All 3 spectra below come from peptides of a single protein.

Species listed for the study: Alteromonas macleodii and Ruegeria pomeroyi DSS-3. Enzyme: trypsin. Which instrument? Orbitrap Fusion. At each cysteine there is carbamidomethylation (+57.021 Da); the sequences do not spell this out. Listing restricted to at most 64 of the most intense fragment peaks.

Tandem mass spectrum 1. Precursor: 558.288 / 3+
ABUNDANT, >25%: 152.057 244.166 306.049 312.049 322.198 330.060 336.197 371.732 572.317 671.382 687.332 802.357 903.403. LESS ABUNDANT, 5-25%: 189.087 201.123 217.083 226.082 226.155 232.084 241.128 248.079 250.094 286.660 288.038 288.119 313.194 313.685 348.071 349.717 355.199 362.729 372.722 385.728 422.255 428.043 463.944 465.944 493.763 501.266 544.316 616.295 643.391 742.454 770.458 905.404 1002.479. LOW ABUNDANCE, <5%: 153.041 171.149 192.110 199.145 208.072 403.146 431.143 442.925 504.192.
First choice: TRKGEVVTDADEQPK
Assignment confidence: secure
Alternative assignments: none found
Fragment assignments: internal-VV-CO = 171.149; internal-TD-CO = 189.087; internal-VV = 199.145; internal-VT = 201.123; internal-TD = 217.083; y2-H2O = 226.155; b2-NH3 = 241.128; y2 = 244.166; b5^2 = 286.660; internal-TDA = 288.119; b6^2 = 336.197; y3-NH3 = 355.199; b7^2 = 385.728; internal-TDAD = 403.146; internal-DADE = 431.143; b9^2 = 493.763; y4 = 501.266; a5 = 544.316; b5 = 572.317; y5 = 616.295; a6 = 643.391; b6 = 671.382; y6 = 687.332; a7 = 742.454; b7 = 770.458; y7 = 802.357; y8 = 903.403; y9 = 1002.479

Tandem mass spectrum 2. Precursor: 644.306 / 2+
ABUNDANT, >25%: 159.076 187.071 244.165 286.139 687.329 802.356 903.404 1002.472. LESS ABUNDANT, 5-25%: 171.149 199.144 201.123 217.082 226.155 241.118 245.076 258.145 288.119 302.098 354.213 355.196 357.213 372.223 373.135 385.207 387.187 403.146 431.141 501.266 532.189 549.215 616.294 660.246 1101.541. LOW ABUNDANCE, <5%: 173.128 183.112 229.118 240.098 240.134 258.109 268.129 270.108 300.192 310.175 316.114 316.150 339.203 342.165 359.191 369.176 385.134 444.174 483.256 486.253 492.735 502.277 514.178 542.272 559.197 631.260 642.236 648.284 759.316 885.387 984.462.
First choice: GEVVTDADEQPK
Assignment confidence: secure
Alternative assignments: none found
Fragment assignments: a2 = 159.076; internal-VV-CO = 171.149; internal-VT-CO = 173.128; internal-VT-H2O = 183.112; b2 = 187.071; internal-VV = 199.144; internal-VT = 201.123; internal-TD = 217.082; y2-H2O = 226.155; internal-EV = 229.118; internal-EQ-H2O = 240.098; y2 = 244.165; internal-DE = 245.076; internal-EQ = 258.109; a3 = 258.145; b3-H2O = 268.129; internal-TDA-H2O = 270.108; b3 = 286.139; internal-TDA = 288.119; internal-VVT = 300.192; internal-DAD = 302.098; internal-ADE = 316.114; internal-VTD = 316.150; y3-H2O = 354.213; y3-NH3 = 355.196; a4 = 357.213; y3 = 372.223; internal-DEQ = 373.135; b4 = 385.207; internal-VTDA = 387.187; internal-TDAD = 403.146; internal-DADE = 431.141; internal-ADEQ = 444.174; y4-H2O = 483.256; b5 = 486.253; y9-H2O^2 = 492.735; y4 = 501.266; y10-H2O^2 = 542.272; y5 = 616.294; y6 = 687.329; y7 = 802.356; y8-H2O = 885.387; y8 = 903.404; y9-H2O = 984.462; y9 = 1002.472; y10 = 1101.541

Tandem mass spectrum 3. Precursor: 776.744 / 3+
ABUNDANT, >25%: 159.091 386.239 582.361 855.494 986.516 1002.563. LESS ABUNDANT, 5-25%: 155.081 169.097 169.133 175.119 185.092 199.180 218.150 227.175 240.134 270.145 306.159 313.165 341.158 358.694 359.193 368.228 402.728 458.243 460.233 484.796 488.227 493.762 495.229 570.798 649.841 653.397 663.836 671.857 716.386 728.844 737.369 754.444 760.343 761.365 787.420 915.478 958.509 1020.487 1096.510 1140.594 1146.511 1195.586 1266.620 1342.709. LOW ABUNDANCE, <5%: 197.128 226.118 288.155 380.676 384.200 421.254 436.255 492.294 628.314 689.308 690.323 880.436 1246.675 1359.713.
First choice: ILGHASHAQAPGWFTTAPVPAAK
Assignment confidence: secure
Alternative assignments: none found
Fragment assignments: internal-PG = 155.081; W immonium = 159.091; internal-AP = 169.097; internal-PV-CO = 169.133; internal-PV = 197.128; a2 = 199.180; y2 = 218.150; internal-APG = 226.118; b2 = 227.175; internal-PAA = 240.134; internal-TAP = 270.145; internal-PGW = 341.158; b7^2 = 358.694; y4-H2O = 368.228; y4 = 386.239; b4 = 421.254; internal-PVPAA = 436.255; b9^2 = 458.243; internal-PGWF = 488.227; b5 = 492.294; b10^2 = 493.762; b12^2 = 570.798; y6 = 582.361; y7 = 653.397; b13^2 = 663.836; y13^2 = 671.857; internal-PGWFTT = 690.323; b7 = 716.386; b14^2 = 737.369; y8 = 754.444; b8 = 787.420; y9 = 855.494; b9 = 915.478; b10 = 986.516; y10 = 1002.563; b12 = 1140.594; y13 = 1342.709

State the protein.
Acetyl-CoA C-acetyltransferase (SPO3408, Q5LN04, Ruegeria pomeroyi).

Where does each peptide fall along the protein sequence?
TRKGEVVTDADEQPK (205-219), GEVVTDADEQPK (208-219), ILGHASHAQAPGWFTTAPVPAAK (273-295).

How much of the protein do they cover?
The peptides cover 38 of the 390 residues, i.e. 10%.